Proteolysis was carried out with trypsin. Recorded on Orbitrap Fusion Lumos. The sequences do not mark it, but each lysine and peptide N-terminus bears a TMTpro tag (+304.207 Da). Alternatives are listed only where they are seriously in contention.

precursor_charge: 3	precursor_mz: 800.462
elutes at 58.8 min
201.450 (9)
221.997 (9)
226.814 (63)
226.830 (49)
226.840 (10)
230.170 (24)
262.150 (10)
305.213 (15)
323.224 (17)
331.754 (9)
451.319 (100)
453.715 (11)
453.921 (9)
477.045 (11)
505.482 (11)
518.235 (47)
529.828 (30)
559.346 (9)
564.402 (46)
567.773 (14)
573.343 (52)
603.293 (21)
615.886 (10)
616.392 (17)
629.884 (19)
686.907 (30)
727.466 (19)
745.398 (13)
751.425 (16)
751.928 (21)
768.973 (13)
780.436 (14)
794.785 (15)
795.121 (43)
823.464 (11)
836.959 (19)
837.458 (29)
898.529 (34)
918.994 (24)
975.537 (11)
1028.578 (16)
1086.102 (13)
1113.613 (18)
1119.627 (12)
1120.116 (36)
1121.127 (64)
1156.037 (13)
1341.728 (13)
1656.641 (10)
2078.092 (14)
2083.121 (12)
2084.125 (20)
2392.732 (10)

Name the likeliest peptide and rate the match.
#1 GKTYSINEGNYIK [firm]

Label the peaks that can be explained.
451.319 -> y1, 564.402 -> y2, 727.466 -> y3, 898.529 -> y5, 1341.728 -> y9, 529.828 -> b4^2, 573.343 -> b5^2, 629.884 -> b6^2, 686.907 -> b7^2, 751.425 -> b8^2, 836.959 -> b10^2, 794.785 -> parent-NH3^3, 305.213 -> intact tag, 751.928 -> b8^2 13C, 837.458 -> b10^2 13C

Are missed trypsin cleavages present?
1 missed, following K2.

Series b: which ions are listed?
b4, b5, b6, b7, b8 and b10.